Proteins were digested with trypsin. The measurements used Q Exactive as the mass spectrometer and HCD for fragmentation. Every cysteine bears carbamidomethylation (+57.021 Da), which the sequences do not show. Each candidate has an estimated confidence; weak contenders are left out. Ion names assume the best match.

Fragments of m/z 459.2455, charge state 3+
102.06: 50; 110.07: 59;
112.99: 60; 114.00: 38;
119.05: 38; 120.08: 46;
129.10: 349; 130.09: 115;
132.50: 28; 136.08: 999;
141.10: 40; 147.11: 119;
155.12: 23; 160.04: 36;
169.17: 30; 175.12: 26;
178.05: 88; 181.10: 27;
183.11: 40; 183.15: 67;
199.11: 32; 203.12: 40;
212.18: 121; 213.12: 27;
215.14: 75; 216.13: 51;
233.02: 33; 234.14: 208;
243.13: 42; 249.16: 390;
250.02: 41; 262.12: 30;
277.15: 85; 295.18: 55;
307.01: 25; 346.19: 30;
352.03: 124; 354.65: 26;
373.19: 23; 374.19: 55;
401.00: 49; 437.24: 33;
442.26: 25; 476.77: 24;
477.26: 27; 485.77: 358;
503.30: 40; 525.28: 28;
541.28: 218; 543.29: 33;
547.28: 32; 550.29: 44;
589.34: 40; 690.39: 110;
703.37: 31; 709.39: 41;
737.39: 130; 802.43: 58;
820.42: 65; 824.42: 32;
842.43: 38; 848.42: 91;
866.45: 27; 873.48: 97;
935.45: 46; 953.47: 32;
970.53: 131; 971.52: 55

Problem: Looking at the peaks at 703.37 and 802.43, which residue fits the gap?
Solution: The match is valine (V): gap 99.06, residue mass 99.07.

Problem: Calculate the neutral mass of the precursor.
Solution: Applying (m/z − 1.00728) × 3 yields 1374.715 Da.

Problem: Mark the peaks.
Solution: 147.11 y1 +K; 234.14 y2 +S; 547.28 y5 +PSE; 703.37 y6 +R; 802.43 y7 +V; 873.48 y8 +A; 437.24 y8^2+; 970.53 y9 +P; 485.77 y9^2+; 550.29 y10^2+ +E; 277.15 b2 +YL; 129.10 y1-18; 130.09 y1-17; 216.13 y2-18; 476.77 y9-18^2+; 477.26 y9-17^2+; 541.28 y10-18^2+; 249.16 a2; 215.14 LE-28 internal; 243.13 LE internal; 102.06 imm E; 136.08 imm Y

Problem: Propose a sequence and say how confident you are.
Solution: {"YLEPAVRPSESK": "confident, 99%"}

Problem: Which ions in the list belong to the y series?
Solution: y1, y2, y5, y6, y7, y8, y9 and y10.

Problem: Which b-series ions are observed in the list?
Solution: b2.

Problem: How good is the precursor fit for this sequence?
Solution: We calculate m/z 459.2454, so the error is +0.2 ppm.

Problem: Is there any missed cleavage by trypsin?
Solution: Missed cleavages: none.